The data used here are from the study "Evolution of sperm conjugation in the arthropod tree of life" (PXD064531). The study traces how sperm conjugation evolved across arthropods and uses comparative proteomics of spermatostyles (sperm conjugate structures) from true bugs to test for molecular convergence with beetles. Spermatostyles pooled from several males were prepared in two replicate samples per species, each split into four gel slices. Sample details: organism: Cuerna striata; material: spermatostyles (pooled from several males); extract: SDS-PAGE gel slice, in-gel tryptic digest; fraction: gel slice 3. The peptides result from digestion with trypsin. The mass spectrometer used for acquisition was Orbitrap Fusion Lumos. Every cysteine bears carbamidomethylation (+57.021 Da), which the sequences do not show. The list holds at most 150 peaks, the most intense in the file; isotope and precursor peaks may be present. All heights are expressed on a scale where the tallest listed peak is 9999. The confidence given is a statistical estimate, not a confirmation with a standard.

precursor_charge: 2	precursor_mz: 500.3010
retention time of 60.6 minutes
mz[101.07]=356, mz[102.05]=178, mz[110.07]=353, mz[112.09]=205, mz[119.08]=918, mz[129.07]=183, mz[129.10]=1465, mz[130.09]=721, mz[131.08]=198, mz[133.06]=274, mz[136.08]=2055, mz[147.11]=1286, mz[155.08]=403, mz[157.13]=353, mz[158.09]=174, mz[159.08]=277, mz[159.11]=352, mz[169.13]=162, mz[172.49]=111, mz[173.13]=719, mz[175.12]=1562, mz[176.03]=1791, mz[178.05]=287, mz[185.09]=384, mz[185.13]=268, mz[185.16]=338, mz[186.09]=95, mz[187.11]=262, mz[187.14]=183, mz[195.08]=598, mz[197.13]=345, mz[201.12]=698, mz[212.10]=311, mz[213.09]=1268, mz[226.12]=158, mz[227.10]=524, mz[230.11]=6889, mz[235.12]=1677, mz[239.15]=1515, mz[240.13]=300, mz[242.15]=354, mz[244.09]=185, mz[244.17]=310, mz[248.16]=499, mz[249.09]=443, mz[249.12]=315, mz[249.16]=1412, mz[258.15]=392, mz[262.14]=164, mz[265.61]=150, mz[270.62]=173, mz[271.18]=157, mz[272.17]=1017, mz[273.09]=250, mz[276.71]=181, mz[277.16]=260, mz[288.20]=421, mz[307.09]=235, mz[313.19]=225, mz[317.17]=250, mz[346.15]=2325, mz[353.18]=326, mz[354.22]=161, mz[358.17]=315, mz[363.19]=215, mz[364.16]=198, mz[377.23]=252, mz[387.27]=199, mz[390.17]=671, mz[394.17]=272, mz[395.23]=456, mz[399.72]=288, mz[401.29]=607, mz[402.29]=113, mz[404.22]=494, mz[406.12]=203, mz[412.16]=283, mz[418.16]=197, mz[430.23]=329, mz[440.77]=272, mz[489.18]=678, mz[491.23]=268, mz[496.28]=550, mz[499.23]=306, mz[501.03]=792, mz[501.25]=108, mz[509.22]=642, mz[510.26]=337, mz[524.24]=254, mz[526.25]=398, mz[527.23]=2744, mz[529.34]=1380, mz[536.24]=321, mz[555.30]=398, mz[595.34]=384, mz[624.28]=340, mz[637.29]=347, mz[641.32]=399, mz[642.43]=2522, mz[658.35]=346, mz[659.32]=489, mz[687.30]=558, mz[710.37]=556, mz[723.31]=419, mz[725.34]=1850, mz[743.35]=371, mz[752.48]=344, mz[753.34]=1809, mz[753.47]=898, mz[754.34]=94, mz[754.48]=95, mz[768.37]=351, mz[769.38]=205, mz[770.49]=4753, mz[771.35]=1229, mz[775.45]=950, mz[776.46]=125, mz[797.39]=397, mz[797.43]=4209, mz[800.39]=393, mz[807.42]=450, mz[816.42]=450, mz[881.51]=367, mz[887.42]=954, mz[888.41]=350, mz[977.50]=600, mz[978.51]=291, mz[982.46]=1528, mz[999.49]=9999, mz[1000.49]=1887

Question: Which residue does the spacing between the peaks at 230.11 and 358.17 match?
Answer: Observed 128.06, residue mass 128.06, matched to glutamine (Q).

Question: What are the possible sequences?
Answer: TQQLQLLR [almost certain, 99%]

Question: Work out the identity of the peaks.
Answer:
  101.07 Imm-Q
  112.09 Imm-R-NH3
  158.09 y1-NH3
  175.12 y1
  212.10 b2-H2O
  213.09 b2-NH3
  230.11 b2
  271.18 y2-NH3
  288.20 y2
  358.17 b3
  401.29 y3
  402.29 y3 13C
  529.34 y4
  642.43 y5
  753.47 y6-NH3
  754.48 y6-NH3 13C
  770.49 y6
  881.51 y7-NH3

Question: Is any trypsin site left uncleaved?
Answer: Zero.

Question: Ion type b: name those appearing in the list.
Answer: b2 and b3.

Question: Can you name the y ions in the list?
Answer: y1, y2, y3, y4, y5 and y6.